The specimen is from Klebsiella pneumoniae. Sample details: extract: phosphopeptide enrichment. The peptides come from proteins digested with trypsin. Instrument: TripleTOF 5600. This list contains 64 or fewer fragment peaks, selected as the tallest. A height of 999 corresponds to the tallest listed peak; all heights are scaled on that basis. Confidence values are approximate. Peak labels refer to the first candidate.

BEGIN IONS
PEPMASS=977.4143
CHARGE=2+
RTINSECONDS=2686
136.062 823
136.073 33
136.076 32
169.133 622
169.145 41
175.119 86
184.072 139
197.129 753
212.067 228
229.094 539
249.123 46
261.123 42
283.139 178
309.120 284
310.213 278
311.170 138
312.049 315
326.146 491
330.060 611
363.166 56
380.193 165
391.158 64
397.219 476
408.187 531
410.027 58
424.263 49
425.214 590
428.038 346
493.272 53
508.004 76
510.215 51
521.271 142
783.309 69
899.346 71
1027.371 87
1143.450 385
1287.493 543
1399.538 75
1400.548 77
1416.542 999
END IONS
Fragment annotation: 175.119: y1; 783.309: y4; 1416.542: y9; 229.094: b2; 326.146: b3; 425.214: b4; 212.067: b2-NH3; 309.120: b3-NH3; 408.187: b4-NH3; 521.271: b5-NH3; 397.219: a4; 310.213: int(PVI); 311.170: int(NPV); 136.076: imm Y
Ranked matches:
#1 NNPVIPYEEDC[Glutathione]VTR (confidence 85%)
Modifications: glutathionylation on C11 | Molecular formula: C80H124N22O31S2 | Precursor mass error: -5.3 ppm | Share of listed intensity explained: 46% | Precursor neutral mass: 1952.814 Da